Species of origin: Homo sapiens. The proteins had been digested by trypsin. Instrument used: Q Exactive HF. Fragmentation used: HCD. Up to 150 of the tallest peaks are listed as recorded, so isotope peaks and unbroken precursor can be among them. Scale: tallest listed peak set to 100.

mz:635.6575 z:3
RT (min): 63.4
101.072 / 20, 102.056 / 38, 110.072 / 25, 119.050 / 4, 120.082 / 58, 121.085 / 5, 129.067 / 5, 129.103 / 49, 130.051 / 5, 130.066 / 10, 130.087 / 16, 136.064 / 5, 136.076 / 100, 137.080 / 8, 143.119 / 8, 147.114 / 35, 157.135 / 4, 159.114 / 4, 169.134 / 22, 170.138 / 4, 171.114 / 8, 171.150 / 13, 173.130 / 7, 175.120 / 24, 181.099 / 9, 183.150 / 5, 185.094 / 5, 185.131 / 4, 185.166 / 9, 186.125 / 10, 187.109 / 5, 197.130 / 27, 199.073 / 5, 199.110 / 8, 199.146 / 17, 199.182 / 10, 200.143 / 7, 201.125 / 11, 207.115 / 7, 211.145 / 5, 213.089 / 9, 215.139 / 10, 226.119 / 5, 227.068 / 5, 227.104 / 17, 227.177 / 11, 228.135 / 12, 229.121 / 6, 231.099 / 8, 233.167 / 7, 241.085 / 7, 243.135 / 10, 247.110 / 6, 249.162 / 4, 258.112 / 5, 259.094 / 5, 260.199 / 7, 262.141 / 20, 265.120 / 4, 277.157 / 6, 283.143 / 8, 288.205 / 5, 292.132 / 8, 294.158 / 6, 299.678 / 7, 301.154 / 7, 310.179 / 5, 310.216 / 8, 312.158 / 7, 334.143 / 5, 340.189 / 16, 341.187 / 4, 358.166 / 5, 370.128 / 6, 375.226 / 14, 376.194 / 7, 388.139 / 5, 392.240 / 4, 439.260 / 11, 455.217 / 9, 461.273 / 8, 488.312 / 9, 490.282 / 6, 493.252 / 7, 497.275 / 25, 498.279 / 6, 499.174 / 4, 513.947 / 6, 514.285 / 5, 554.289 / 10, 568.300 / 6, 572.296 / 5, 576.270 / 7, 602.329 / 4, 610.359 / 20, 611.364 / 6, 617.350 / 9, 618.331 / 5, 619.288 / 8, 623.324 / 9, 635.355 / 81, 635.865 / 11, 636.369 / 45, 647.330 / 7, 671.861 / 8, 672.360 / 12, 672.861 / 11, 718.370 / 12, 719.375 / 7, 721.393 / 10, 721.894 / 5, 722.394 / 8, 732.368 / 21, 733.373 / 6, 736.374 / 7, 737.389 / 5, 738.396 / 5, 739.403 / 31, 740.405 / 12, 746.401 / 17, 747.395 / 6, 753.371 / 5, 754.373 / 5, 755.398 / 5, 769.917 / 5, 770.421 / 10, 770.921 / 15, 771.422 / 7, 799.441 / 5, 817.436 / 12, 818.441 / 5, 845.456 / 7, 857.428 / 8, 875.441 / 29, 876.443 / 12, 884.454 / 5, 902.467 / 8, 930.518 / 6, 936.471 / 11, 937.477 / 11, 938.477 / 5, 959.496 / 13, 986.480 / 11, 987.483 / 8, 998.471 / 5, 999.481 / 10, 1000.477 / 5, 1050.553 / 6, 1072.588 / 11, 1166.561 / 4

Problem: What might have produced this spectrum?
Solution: DGKPVIEYQEEELLDK
Estimated probability: 99%
Other candidates: none close

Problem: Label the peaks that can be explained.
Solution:
* 136.076 = immonium Y
* 129.103 = y1-H2O
* 102.056 = immonium E
* 147.114 = y1
* 739.403 = b7
* 875.441 = y7
* 497.275 = b5
* 610.359 = b6
* 262.141 = y2
* 101.072 = immonium Q
* 746.401 = y6
* 130.087 = y1-NH3
* 375.226 = y3
* 876.443 = y7 isotope
* 740.405 = b7 isotope
* 986.480 = y8-NH3
* 721.393 = b7-H2O
* 488.312 = y4
* 617.350 = y5
* 857.428 = y7-H2O
* 902.467 = b8
* 722.394 = b7-H2O isotope
* 987.483 = y8-NH3 isotope
* 137.080 = immonium Y isotope
* 283.143 = b3-H2O
* 301.154 = b3
* 493.252 = y8-H2O++
* 611.364 = b6 isotope
* 370.128 = internal EEE-H2O
* 498.279 = b5 isotope
* 388.139 = internal EEE
* 884.454 = b8-H2O
* 1166.561 = y9
Likely interfering peptide: VPLEDLSEDPVVGHLGTSTEEGKK/4 at m/z 634.83, with b2 197.130, b3 310.216, b4 439.260, y4 461.273, b5 554.289, y9 936.471, b9 998.471